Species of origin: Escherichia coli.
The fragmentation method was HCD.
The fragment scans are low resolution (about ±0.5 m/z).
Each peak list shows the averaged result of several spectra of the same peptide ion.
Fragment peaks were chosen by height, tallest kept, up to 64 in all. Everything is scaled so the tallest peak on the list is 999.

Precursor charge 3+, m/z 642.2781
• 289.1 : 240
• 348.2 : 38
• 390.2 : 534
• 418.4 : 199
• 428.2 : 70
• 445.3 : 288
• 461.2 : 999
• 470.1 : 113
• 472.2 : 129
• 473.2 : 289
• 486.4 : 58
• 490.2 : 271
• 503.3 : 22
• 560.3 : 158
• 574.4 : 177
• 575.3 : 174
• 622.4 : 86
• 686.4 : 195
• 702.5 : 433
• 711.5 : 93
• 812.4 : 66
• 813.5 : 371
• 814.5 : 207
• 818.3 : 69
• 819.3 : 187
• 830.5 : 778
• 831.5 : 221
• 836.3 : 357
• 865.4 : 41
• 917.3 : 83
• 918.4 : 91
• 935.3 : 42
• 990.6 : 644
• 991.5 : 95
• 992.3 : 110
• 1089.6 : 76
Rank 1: QM[Oxidation]DVC[Carbamidomethyl]ADVC[Carbamidomethyl]QQIAGGEK
Reliability: very strong
Other candidates: none close
Mods: oxidation on M2, carbamidomethylation on C5 and carbamidomethylation on C9 | Elemental formula: C75H125N23O30S3 | Monoisotopic mass: 1923.8125 Da | Share of listed intensity explained: 69% | Protein match: Phospho-2-dehydro-3-deoxyheptonate aldolase, Phe-sensitive (aroG, P0AB91) | Location: 278-294 | Species: Escherichia coli | Order not fixed by the main ion series: Q1-V4, C5-D7, G14-K17
Fragment matches:
461.2 → y5
830.5 → y8
990.6 → y9
390.2 → y4
702.5 → y7
836.3 → b7
473.2 → b4-NH3
490.2 → b4
831.5 → y8 isotope
819.3 → b7-NH3
574.4 → y6
472.2 → b4-H2O
991.5 → y9 isotope
918.4 → b8-NH3
917.3 → b8-H2O
1089.6 → y10
818.3 → b7-H2O
812.4 → y8-H2O
935.3 → b8